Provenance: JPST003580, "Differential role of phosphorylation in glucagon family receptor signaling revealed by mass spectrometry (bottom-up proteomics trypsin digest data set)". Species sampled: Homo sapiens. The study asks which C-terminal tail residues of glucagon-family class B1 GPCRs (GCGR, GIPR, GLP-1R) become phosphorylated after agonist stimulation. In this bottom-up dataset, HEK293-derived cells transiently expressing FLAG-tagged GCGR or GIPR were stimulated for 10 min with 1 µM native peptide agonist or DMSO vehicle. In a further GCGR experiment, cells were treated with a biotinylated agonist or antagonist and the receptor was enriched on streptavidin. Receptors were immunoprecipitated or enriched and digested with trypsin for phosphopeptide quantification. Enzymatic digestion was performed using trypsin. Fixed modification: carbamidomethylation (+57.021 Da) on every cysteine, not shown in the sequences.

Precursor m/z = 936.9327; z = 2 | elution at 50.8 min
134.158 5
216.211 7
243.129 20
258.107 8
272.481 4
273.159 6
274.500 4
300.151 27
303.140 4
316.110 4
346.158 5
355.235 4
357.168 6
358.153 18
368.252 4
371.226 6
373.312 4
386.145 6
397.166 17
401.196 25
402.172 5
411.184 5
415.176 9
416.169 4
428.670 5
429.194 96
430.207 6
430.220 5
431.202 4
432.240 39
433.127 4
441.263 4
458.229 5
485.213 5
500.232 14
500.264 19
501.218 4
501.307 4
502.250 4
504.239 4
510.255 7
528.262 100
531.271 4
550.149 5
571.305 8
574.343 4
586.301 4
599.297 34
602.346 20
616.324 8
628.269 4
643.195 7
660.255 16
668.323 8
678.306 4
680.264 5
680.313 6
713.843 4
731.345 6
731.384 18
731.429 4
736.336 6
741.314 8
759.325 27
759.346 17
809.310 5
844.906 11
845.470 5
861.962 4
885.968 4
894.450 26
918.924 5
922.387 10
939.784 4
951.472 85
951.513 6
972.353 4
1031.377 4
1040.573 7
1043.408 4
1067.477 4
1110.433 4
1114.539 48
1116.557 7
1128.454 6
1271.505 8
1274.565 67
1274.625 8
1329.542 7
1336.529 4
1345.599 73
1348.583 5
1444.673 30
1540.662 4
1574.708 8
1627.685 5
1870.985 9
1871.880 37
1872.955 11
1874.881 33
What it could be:
- ADIEVACYGYEGIDAVK: 99%
Formula: C82H125N19O29S; Theoretical neutral mass: 1871.8611 Da; Precursor mass error: -5.5 ppm; Explained intensity: 58%; Protein: Eukaryotic translation initiation factor 2 subunit 1 (EIF2S1, P05198); Protein's organism: Homo sapiens; Observed mass: 1871.851 Da; Stretches of unproven order: A1-I3, G12-I13, D14-A15, V16-K17
Labelled peaks: b5 528.262 | b4 429.194 | y9 951.472 | y12 1345.599 | y11 1274.565 | y10 1114.539 | y4 432.240 | b6 599.297 | y13 1444.673 | b7 759.325 | b3 300.151 | y8 894.450 | y6 602.346 | a5 500.264 | y7 731.384 | b8 922.387 | int. EGID 415.176 | b11 1271.505 | a6 571.305 | b7-H2O 741.314 | b5-H2O 510.255 | b15 1627.685 | b4-H2O 411.184 | y13-H2O^2+ 713.843